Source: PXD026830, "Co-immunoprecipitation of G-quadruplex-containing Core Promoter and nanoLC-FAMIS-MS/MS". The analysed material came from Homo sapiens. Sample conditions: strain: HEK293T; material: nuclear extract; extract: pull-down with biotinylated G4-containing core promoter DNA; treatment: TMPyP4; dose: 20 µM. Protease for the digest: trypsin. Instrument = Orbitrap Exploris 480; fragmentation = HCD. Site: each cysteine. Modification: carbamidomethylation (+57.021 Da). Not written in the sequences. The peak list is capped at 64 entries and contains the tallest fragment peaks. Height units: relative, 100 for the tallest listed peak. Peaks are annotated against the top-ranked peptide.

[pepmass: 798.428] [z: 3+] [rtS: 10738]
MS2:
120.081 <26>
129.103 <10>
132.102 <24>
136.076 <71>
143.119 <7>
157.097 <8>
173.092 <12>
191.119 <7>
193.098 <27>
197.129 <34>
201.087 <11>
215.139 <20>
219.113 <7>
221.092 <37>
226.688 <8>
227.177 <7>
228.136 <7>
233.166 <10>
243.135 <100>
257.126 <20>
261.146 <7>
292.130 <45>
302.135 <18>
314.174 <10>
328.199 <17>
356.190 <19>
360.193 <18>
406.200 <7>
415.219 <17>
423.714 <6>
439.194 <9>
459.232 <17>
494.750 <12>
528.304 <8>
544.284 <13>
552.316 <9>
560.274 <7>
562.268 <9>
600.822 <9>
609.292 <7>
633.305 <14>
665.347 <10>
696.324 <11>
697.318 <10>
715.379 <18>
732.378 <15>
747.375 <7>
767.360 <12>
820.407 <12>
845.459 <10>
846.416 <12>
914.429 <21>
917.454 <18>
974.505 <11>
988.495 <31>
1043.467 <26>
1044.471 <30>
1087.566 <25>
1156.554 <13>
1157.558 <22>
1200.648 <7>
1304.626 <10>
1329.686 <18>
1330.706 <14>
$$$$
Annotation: 129.103 = a2, 132.102 = y1, 136.076 = immonium Y, 157.097 = b2, 228.136 = b3, 243.135 = y2-H2O, 257.126 = internal-GAGA, 261.146 = y2, 302.135 = internal-TAE, 314.174 = internal-AEI, 328.199 = a5, 356.190 = b5, 360.193 = internal-PVY, 406.200 = internal-LEY, 415.219 = internal-LTAE, 552.316 = b7, 562.268 = internal-PVYMA, 633.305 = internal-PVYMAA, 715.379 = b8, 846.416 = b9, 917.454 = b10, 988.495 = b11, 1087.566 = b12, 1200.648 = b13, 1329.686 = b14
Sequences that fit:
#1 VGAGAPVYMAAVLEYLTAEILEL (99%)
Observed mass: 2392.262 Da; Order not fixed by the main ion series: V1-G2, G4-A5, P6-V7, Y15-L21